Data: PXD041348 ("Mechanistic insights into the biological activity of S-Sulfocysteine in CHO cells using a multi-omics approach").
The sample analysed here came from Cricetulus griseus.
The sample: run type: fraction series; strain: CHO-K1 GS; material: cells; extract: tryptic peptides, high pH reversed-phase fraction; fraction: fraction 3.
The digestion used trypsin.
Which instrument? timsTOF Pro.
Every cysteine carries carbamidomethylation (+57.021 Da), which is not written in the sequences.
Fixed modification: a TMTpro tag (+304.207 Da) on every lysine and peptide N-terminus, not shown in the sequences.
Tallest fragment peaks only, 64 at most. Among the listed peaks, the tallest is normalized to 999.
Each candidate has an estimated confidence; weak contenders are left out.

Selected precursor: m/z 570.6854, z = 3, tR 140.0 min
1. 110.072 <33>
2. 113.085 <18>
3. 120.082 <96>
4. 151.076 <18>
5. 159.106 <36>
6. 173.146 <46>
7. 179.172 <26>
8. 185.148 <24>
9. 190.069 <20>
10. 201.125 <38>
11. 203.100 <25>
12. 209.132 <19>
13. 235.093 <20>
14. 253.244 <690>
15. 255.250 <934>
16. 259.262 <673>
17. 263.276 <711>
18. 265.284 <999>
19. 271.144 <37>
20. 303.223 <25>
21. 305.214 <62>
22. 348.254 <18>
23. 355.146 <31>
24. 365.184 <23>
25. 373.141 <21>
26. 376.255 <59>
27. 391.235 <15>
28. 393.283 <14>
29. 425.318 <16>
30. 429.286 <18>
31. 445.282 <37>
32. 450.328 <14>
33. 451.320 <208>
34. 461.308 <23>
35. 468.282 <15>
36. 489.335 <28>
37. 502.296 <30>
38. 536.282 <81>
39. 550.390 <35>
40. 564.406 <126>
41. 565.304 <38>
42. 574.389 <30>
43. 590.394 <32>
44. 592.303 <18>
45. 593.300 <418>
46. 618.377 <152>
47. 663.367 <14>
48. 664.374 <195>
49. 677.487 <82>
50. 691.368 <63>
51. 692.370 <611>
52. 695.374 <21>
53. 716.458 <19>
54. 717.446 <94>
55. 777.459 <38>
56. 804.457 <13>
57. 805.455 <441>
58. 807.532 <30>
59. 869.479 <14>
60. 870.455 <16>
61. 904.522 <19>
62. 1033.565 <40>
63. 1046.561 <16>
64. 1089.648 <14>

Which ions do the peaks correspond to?
m/z 451.320: y1 +K
m/z 564.406: y2 +I
m/z 677.487: y3 +L
m/z 376.255: b1 +A
m/z 536.282: b2 +C
m/z 593.300: b3 +G
m/z 692.370: b4 +V
m/z 805.455: b5 +I
m/z 904.522: b6 +V
m/z 1033.565: b7 +E
m/z 348.254: a1
m/z 565.304: a3
m/z 664.374: a4
m/z 777.459: a5
m/z 305.214: cleaved tag

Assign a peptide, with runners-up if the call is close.
ACGVIVELIK
Probability: 0.99

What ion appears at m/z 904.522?
The ion at m/z 904.522 is b6, corresponding to the first 6 residues (ACGVIV), charge 1+.

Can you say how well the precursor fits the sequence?
The calculated m/z equals 570.6875; accordingly, the error equals -3.7 ppm.